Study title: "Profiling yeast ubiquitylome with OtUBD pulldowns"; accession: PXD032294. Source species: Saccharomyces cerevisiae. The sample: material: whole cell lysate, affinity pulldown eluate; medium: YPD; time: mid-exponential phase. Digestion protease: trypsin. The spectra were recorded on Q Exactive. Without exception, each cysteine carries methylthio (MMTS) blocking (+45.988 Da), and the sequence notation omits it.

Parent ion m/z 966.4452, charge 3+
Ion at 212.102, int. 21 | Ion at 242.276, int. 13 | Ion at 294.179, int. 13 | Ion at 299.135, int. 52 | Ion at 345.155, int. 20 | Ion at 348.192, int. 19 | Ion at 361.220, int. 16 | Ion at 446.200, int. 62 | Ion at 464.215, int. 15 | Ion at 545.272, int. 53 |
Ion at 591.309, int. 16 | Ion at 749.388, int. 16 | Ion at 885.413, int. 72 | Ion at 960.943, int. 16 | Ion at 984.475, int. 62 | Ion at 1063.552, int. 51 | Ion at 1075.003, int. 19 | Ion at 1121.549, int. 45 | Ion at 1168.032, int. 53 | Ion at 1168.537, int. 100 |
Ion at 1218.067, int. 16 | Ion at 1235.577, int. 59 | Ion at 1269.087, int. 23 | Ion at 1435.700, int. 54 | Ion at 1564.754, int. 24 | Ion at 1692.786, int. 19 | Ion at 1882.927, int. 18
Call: FSQTVADNNDLQESINHVMYTEVSR (confidence 0.90)
Modified residues: none; Explained intensity: 77%; Backbone bonds with an ion: 13 of 24; Order not shown by the fragments: F1-T4, A6-D7, D10-L11, S14-I15, M19-Y20, T21-E22, V23-R25
Interpreted peaks:
| m/z | ion |
|---|---|
| 1168.537 | y20++ 13C |
| 885.413 | y7 |
| 984.475 | y8 |
| 446.200 | b4-H2O |
| 1235.577 | y10 |
| 1435.700 | y12 |
| 1168.032 | y20++ |
| 545.272 | b5-H2O |
| 1121.549 | y9 |
| 1564.754 | y13 |
| 1269.087 | b22++ |
| 345.155 | b3-H2O |
| 1692.786 | y14 |
| 1075.003 | y18++ |
| 960.943 | y16++ |
| 591.309 | y5 |
| 361.220 | y3 |
| 464.215 | b4 |